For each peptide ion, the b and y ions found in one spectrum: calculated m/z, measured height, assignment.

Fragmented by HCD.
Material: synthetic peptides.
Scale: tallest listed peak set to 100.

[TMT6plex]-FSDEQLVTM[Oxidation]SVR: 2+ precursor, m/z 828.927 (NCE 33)
<peaks>
579.298 = 100 "b3"
175.119 = 55 "y1"
377.239 = 50 "b1"
836.399 = 40 "b5"
949.483 = 40 "b6"
708.340 = 30 "b4"
1048.551 = 30 "b7"
361.219 = 15 "y3"
464.271 = 15 "b2"
1078.556 = 15 "y9"
274.187 = 10 "y2"
1149.599 = 10 "b8"
1280.615 = 10 "y11"
609.302 = 5 "y5"
</peaks>

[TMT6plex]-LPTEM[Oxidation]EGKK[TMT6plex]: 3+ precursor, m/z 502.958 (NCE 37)
<peaks>
376.276 = 100 "y1"
670.397 = 53 "b4"
561.392 = 48 "y3"
343.254 = 43 "b1"
541.355 = 27 "b3"
281.200 = 24 "y3++"
504.371 = 19 "y2"
690.435 = 19 "y4"
582.810 = 16 "y8++"
419.239 = 11 "y5++"
252.689 = 7 "y2++"
345.721 = 7 "y4++"
817.433 = 4 "b5"
483.760 = 3 "y6++"
534.284 = 3 "y7++"
440.307 = 2 "b2"
946.475 = 2 "b6"
</peaks>

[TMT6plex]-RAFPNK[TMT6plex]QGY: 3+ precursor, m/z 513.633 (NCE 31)
<peaks>
586.869 = 100 "b6++"
182.081 = 76 "y1"
650.898 = 76 "b7++"
935.515 = 67 "y6"
724.419 = 65 "y4"
239.103 = 59 "y2"
468.261 = 52 "y6++"
679.409 = 52 "b8++"
408.240 = 41 "b5++"
604.377 = 39 "b3"
302.692 = 37 "b3++"
838.462 = 35 "y5"
229.158 = 30 "b2++"
193.639 = 24 "b1++"
815.473 = 22 "b5"
1082.583 = 20 "y7"
351.218 = 15 "b4++"
367.161 = 13 "y3"
386.271 = 11 "b1"
457.308 = 9 "b2"
1153.620 = 9 "y8"
541.795 = 7 "y7++"
</peaks>

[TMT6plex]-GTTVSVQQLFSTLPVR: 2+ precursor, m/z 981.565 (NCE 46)
<peaks>
675.387 = 100 "b5"
175.119 = 96 "y1"
489.287 = 81 "b3"
588.355 = 67 "b4"
388.239 = 58 "b2"
287.192 = 46 "b1"
774.456 = 43 "b6"
902.514 = 43 "b7"
371.240 = 41 "y3"
484.324 = 24 "y4"
1030.573 = 24 "b8"
672.404 = 11 "y6"
585.372 = 10 "y5"
819.472 = 10 "y7"
932.556 = 6 "y8"
1143.657 = 6 "b9"
274.187 = 5 "y2"
1060.615 = 5 "y9"
1374.774 = 5 "y12"
1188.674 = 4 "y10"
</peaks>

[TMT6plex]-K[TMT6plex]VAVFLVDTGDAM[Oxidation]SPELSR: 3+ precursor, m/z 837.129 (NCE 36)
<peaks>
502.339 = 100 "b5++"
558.881 = 69 "b6++"
428.805 = 60 "b4++"
379.270 = 47 "b3++"
665.929 = 39 "b8++"
608.415 = 20 "b7++"
601.330 = 17 "y5"
1003.670 = 16 "b5"
856.602 = 14 "b4"
688.362 = 13 "y6"
802.477 = 12 "b11++"
343.752 = 11 "b2++"
757.534 = 10 "b3"
1294.558 = 9 "y12"
175.119 = 8 "y1"
375.235 = 8 "y3"
906.435 = 8 "y8"
837.995 = 7 "b12++"
1116.755 = 7 "b6"
1179.531 = 7 "y11"
587.428 = 6 "b1"
1078.483 = 6 "y10"
294.218 = 5 "b1++"
686.497 = 5 "b2"
716.452 = 5 "b9++"
1393.626 = 4 "y13"
262.151 = 3 "y2"
835.398 = 3 "y7"
1021.462 = 3 "y9"
1215.823 = 3 "b7"
504.278 = 1 "y4"
744.963 = 1 "b10++"
1506.710 = 1 "y14"
</peaks>

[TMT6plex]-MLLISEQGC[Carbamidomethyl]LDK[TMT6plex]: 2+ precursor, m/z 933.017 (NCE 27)
<peaks>
376.276 = 100 "y1"
700.463 = 64 "b4"
587.379 = 63 "b3"
1165.572 = 46 "y8"
474.295 = 37 "b2"
361.211 = 31 "b1"
821.439 = 26 "y5"
949.497 = 26 "y6"
1278.656 = 26 "y9"
1489.759 = 22 "b11"
1391.740 = 21 "y10"
916.538 = 19 "b6"
1044.596 = 17 "b7"
787.495 = 16 "b5"
491.303 = 12 "y2"
1078.540 = 12 "y7"
1504.824 = 11 "y11"
604.387 = 7 "y3"
764.417 = 6 "y4"
1101.618 = 4 "b8"
1261.648 = 4 "b9"
1374.732 = 4 "b10"
</peaks>

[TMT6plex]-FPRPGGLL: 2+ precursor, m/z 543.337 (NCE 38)
<peaks>
377.239 = 100 "b1"
709.436 = 90 "y7"
456.282 = 50 "y5"
132.102 = 23 "y1"
421.248 = 21 "b6++"
477.790 = 20 "b7++"
245.186 = 17 "y2"
630.393 = 7 "b3"
392.737 = 5 "b5++"
612.383 = 5 "y6"
364.226 = 3 "b4++"
302.207 = 2 "y3"
841.488 = 2 "b6"
</peaks>

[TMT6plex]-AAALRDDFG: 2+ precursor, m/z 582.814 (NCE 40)
<peaks>
471.764 = 100 "b7++"
443.282 = 74 "b3"
556.366 = 34 "b4"
372.244 = 29 "b2"
414.250 = 29 "b6++"
301.207 = 23 "b1"
223.108 = 14 "y2"
864.421 = 12 "y8"
356.737 = 10 "b5++"
545.298 = 4 "b8++"
793.384 = 4 "y7"
609.263 = 3 "y5"
722.347 = 3 "y6"
</peaks>

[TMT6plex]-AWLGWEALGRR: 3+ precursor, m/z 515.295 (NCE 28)
<peaks>
286.685 = 100 "y5++"
657.392 = 62 "b4"
685.383 = 61 "b10++"
175.119 = 38 "y1"
843.471 = 29 "b5"
572.363 = 28 "y5"
388.242 = 27 "y3"
600.371 = 19 "b3"
972.514 = 17 "b6"
487.287 = 16 "b2"
501.326 = 16 "y4"
351.206 = 15 "y6++"
444.246 = 13 "y7++"
622.338 = 12 "y10++"
529.299 = 9 "y9++"
301.207 = 8 "b1"
472.757 = 8 "y8++"
701.405 = 7 "y6"
1043.551 = 7 "b7"
251.166 = 5 "y4++"
194.624 = 3 "y3++"
</peaks>